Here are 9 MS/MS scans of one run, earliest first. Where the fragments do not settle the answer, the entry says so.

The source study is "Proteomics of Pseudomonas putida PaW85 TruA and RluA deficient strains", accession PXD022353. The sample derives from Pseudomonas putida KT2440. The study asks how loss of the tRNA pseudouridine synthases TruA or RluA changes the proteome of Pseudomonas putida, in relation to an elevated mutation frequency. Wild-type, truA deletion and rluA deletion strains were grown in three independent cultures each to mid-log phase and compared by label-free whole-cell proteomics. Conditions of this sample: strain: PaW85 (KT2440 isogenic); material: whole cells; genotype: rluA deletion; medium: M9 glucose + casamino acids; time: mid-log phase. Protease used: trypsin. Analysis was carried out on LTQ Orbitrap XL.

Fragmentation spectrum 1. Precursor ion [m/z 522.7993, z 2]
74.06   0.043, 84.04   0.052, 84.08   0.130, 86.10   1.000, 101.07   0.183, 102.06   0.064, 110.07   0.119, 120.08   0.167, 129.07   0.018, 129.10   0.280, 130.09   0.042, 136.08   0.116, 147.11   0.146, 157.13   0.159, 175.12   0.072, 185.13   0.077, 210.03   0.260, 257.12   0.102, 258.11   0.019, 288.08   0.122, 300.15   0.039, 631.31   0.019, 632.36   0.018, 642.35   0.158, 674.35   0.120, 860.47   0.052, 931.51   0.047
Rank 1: IADLVQ[Deamidated]ASVK
How sure: 0.85
Alternative assignments: none of these, probability 0.15
Formula: C46H81N11O16; Bonds covered: 5 of 9
Peak annotations:
84.08 → immonium K-17
86.10 → immonium L/I
129.10 → y1-18
130.09 → y1-17
147.11 → y1
157.13 → a2
185.13 → b2
300.15 → b3
632.36 → y6
860.47 → y8
931.51 → y9

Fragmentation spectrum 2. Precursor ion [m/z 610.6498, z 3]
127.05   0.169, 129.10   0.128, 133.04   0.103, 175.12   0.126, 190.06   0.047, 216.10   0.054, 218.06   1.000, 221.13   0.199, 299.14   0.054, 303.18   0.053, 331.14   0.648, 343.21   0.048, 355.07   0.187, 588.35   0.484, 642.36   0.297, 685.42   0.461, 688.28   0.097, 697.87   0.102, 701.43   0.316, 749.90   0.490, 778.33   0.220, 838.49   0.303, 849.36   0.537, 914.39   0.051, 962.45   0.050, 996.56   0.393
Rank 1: C[Carbamidomethyl]GLSQSTVSAHLATLQR with an M+1 precursor
How sure: 0.99
Formula: C75H129N25O26S; Bonds covered: 9 of 16
Peak annotations:
133.04 → a1
175.12 → y1
190.06 → a2
216.10 → int. SQ
218.06 → b2
303.18 → y2
331.14 → b3
588.35 → y5
642.36 → y12^2+
697.87 → y13-17^2+
701.43 → y6
749.90 → y14^2+
838.49 → y7
996.56 → y9

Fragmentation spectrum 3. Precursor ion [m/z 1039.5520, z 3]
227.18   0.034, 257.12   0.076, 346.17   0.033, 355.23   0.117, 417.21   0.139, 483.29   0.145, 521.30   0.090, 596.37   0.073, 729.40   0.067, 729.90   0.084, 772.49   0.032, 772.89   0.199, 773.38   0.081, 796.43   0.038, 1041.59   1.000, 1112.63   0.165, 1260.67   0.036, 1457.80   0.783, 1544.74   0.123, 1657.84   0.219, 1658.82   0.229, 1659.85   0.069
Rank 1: IIQQLEAEQM[Oxidation]SKEIPTFAPGDTVVVQVK with an M+2 precursor
How sure: 0.45
Alternative assignments: IIQQIEAEQM[Oxidation]SKEIPTFAPGDTVVVQVK with an M+2 precursor, probability 0.45
The sequence fits with Ile and with Leu.
Peak annotations, assuming the first:
227.18 → b2
257.12 → int. QQ
346.17 → int. PTF
355.23 → b3
417.21 → int. PTFA
483.29 → b4
521.30 → y10^2+
596.37 → b5
729.40 → y14^2+
729.90 → y14^2+ 13C
772.49 → y7
772.89 → b13^2+
1041.59 → y10
1112.63 → y11
1457.80 → y14
1544.74 → b13
1657.84 → b14

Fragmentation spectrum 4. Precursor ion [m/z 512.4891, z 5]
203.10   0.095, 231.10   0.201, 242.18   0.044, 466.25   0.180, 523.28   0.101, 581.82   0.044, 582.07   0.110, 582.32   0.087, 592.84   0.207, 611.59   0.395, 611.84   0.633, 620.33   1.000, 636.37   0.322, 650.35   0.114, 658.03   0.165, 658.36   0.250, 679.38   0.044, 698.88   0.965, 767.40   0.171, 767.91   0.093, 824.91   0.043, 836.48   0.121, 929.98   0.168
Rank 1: ITELKLPLDHPDEALREAIVQR with an M+2 precursor
How sure: 0.90
Formula: C113H190N32O35; Bonds covered: 7 of 21
Peak annotations:
203.10 → int. TE-28
231.10 → int. TE
242.18 → int. LK
466.25 → y12^3+
592.84 → y10^2+
620.33 → y16^3+
650.35 → y11^2+
658.03 → y17^3+
658.36 → y17^3+ 13C
698.88 → y12^2+
767.40 → y13^2+
824.91 → y14^2+
929.98 → y16^2+

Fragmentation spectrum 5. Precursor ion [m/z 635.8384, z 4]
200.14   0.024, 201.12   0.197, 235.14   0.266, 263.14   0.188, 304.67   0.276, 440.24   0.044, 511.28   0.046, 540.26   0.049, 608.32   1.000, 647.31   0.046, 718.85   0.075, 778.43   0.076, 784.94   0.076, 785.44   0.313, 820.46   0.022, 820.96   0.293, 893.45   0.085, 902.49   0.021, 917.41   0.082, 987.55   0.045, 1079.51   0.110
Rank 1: SILTVDKMVFVNLGEDGLPAAHGR with an M+1 precursor
How sure: 0.85
Alternative assignments: none of these, probability 0.15
Formula: C112H183N31O34S; Bonds covered: 8 of 23
Peak annotations:
201.12 → b2
304.67 → y6^2+
440.24 → y4
511.28 → y5
540.26 → y11^2+
608.32 → y6
778.43 → y8
893.45 → y9
987.55 → b9
1079.51 → y11

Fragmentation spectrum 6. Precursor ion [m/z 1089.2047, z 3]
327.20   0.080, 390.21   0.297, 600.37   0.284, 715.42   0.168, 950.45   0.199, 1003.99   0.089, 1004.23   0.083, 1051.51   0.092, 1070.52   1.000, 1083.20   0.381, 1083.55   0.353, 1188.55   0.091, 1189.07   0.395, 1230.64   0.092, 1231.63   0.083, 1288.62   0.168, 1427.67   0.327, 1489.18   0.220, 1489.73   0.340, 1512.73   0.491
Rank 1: IKGIN[Deamidated]YSISSAC[Carbamidomethyl]ATSAHC[Carbamidomethyl]IGTALEQIQWGK
How sure: 0.45
Alternative assignments: IKGINYSISSAC[Carbamidomethyl]ATSAHC[Carbamidomethyl]IGTALEQIQWGK with an M+1 precursor, probability 0.05; none of these, probability 0.50
Peak annotations, assuming the first:
390.21 → y3
1051.51 → y29^3+
1083.20 → p-18^3+
1188.55 → y22^2+
1230.64 → y11
1288.62 → y24^2+
1427.67 → y26^2+
1512.73 → y28^2+

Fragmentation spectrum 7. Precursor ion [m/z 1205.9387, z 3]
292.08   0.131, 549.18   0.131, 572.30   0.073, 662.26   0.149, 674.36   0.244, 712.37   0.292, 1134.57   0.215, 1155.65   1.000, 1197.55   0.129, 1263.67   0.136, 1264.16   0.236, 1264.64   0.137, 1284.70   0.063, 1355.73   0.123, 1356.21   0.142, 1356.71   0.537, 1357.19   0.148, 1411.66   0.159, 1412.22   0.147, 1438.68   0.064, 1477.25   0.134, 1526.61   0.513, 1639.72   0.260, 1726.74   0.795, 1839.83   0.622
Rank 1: MC[Carbamidomethyl]EQLLQGGAPGLHFYTLNQAEPSLAIWNNLK with an M+2 precursor
How sure: 0.85
Alternative assignments: none of these, probability 0.15
Formula: C162H249N43O47S2; Bonds covered: 9 of 31
Peak annotations:
292.08 → b2
549.18 → b4
662.26 → b5
674.36 → y5
1155.65 → y10
1263.67 → y22^2+
1284.70 → y11
1355.73 → y12
1356.21 → y25^2+
1356.71 → y25^2+ 13C

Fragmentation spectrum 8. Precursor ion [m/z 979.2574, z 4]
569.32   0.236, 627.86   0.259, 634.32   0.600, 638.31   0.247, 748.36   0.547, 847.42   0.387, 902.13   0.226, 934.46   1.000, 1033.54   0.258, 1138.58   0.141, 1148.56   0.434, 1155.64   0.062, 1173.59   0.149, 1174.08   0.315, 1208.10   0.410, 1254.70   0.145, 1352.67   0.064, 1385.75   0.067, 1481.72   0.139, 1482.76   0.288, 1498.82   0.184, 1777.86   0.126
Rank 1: ANKLQDTALSLVMLPLDGPGTPTVFNADVSVNPASTMK with an M+1 precursor
How sure: 0.90
Formula: C171H282N44O56S2; Bonds covered: 11 of 37
Peak annotations:
569.32 → b11-18^2+
627.86 → b12^2+
634.32 → y6
748.36 → y7
847.42 → y8
934.46 → y9
1033.54 → y10
1148.56 → y11
1155.64 → b11
1208.10 → y24^2+
1254.70 → b12
1385.75 → b13
1498.82 → b14
1777.86 → y17

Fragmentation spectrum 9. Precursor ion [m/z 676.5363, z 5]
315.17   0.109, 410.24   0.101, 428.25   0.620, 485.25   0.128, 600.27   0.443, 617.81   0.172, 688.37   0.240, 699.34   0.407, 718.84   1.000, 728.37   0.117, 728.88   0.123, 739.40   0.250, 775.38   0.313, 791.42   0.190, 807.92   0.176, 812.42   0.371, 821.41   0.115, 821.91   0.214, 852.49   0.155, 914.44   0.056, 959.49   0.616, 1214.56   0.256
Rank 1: DAKIPYMVTIHDAWWISDFQFLVDHNSK with an M+2 precursor
How sure: 0.90
Formula: C158H226N38O43S; Bonds covered: 13 of 27
Peak annotations:
315.17 → b3
410.24 → b4-18
428.25 → b4
485.25 → y4
600.27 → y5
617.81 → y10^2+
688.37 → b6
699.34 → y6
718.84 → y12^2+
728.37 → b13^2+
728.88 → b13^2+ 13C
775.38 → y13^2+
812.42 → y7
821.41 → b14^2+
821.91 → b14^2+ 13C
914.44 → b15^2+
959.49 → y8